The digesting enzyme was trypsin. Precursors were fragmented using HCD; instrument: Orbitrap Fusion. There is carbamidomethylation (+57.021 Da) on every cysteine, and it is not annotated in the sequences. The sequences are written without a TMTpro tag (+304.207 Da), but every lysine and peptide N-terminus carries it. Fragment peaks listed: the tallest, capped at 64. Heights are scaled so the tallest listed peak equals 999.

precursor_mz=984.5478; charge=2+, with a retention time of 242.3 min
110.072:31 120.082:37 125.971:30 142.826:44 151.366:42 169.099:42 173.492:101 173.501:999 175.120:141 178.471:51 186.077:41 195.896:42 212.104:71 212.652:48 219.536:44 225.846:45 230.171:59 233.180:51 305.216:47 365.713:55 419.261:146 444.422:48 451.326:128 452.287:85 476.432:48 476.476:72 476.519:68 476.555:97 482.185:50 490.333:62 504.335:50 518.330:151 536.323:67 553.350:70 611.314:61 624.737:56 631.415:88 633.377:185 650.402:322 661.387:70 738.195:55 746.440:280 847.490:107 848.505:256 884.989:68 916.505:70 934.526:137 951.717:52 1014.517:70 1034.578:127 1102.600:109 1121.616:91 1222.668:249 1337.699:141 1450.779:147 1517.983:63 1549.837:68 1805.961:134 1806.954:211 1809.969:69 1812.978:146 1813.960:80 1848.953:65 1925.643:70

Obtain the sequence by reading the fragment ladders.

The precursor m/z of 984.5478 at charge 2+ translates to a neutral mass of 1967.081 Da.

y ladder as read from the C-terminus, with water plus a proton (19.018) as the base:
y1 175.120: +156.102 = R
y? 553.350: +378.230 = residues not identified by this step
y? 650.402: +97.052 = P
y? 848.505: +198.103 = a gap that could be P + T
y? 1034.578: +186.073 = W
y? 1121.616: +87.038 = S
y? 1222.668: +101.052 = T
y? 1337.699: +115.031 = D
y? 1450.779: +113.080 = L/I
y? 1549.837: +99.058 = V
Subtract the last y ion from the whole peptide (MH+): 418.25 = N with the terminal +304.21

Reading the b ions from the N-terminus, with a proton (1.007) as the start:
b1 419.261: +418.254 = N with the terminal +304.21
b2 518.330: +99.069 = V
b3 631.415: +113.085 = L/I
b4 746.440: +115.025 = D
b5 847.490: +101.050 = T
b6 934.526: +87.036 = S

Result: NVLDTSW{198.103}P{378.230}R, incomplete where a mass is shown. L is written for L/I.

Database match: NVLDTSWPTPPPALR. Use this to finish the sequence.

198.103 = PT (calculated 198.100)
378.230 = PPAL (calculated 378.227)
Peptide mass: 1967.080 Da (calculated).

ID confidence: secure
Explained peaks: 169.099 is internal-PA, 175.120 is y1, 305.216 is tag ion, 419.261 is b1, 490.333 is a2, 518.330 is b2, 536.323 is y5-17, 553.350 is y5, 631.415 is b3, 633.377 is y6-17, 650.402 is y6, 746.440 is b4, 847.490 is b5, 848.505 is y8, 916.505 is b6-18, 934.526 is b6, 1034.578 is y9, 1102.600 is b7-18, 1121.616 is y10, 1222.668 is y11, 1337.699 is y12, 1450.779 is y13, 1549.837 is y14